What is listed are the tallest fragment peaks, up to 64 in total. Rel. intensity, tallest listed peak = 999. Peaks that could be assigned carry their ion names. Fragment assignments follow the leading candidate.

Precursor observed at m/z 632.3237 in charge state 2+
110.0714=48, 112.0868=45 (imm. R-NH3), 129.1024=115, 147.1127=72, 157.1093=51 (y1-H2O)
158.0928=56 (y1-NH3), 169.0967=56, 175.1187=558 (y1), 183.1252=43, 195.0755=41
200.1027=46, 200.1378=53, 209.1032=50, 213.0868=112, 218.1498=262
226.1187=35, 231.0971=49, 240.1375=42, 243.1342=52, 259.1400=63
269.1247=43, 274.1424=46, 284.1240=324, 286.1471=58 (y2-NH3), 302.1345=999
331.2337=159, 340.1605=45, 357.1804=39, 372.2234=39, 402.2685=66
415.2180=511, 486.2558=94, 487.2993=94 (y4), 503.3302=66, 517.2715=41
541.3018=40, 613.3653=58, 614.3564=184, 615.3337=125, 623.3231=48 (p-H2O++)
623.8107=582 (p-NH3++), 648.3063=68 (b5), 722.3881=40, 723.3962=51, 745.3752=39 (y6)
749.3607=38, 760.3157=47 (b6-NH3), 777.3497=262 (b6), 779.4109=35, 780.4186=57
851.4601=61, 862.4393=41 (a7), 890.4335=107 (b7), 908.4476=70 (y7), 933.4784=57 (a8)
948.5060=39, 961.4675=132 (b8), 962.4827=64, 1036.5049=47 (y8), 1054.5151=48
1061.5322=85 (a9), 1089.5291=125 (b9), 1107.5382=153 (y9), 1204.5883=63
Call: RAQYEEIAQR
Confidence: high, 99%
Modifications: none
Calculated mass: 1262.6367 Da
Error: -3.1 ppm
Intensity explained: 38%
Cleavages seen: 9 of 9
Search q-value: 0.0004
Observed mass: 1262.633 Da
Stretches of unproven order: none

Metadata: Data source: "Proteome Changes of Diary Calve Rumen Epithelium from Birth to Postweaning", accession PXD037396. The material is from Bos taurus. Proteolysis was carried out with trypsin. Spectra from Q Exactive HF, fragmentation method HCD.